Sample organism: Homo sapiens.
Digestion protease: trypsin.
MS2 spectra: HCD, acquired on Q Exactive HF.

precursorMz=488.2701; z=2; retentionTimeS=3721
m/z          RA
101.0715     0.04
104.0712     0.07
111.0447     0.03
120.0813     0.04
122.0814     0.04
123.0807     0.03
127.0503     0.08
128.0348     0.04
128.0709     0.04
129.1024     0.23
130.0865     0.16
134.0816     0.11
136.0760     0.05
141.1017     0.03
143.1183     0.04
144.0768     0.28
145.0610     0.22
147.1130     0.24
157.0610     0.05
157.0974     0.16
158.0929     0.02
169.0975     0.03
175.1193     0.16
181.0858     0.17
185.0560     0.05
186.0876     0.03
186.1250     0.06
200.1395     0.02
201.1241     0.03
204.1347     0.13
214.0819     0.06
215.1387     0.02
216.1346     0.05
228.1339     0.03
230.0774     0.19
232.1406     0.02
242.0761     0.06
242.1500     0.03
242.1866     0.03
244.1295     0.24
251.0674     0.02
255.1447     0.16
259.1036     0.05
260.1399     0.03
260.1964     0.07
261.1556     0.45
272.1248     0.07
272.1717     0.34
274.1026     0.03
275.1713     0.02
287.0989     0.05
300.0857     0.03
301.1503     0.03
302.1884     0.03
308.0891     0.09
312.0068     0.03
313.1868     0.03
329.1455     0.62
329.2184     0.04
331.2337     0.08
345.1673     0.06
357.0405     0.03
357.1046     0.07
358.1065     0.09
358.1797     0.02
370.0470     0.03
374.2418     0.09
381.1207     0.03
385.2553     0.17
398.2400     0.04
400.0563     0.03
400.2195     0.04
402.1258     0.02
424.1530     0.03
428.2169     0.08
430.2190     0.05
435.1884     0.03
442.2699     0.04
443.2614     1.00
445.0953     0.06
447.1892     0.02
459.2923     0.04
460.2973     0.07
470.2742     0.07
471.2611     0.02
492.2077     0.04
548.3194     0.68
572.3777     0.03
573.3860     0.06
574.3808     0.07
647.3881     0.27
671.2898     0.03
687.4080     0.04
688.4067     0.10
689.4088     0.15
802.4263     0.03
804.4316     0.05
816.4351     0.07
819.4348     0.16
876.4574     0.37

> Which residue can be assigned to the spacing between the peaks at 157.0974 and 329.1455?
The match is aspartate (D) with carbamidomethylation: gap 172.0481, residue mass 172.0484.

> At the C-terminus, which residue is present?
That is arginine (R).

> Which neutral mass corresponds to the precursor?
Neutral mass: 974.526 Da; formula: (m/z − 1.00728) × 2.

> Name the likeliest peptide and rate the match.
  VGD[Carbamidomethyl]VYIPR: 0.90

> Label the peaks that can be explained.
  129.1024 a2
  136.0760 Imm-Y
  157.0974 b2
  158.0929 y1-NH3
  175.1193 y1
  255.1447 y2-NH3
  272.1717 y2
  301.1503 a3
  329.1455 b3
  385.2553 y3
  400.2195 a4
  428.2169 b4
  430.2190 y7-NH3^2
  435.1884 internal-D[Carbamidomethyl]VY
  492.2077 internal-GD[Carbamidomethyl]VY
  548.3194 y4
  647.3881 y5
  819.4348 y6
  876.4574 y7

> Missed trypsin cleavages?
No missed cleavages.

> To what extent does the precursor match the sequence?
The computed m/z is 488.2665; the error is therefore +7.3 ppm.

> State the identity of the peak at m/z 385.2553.
m/z 385.2553 is labelled y3, which refers to the last 3 residues (IPR), charge 1+.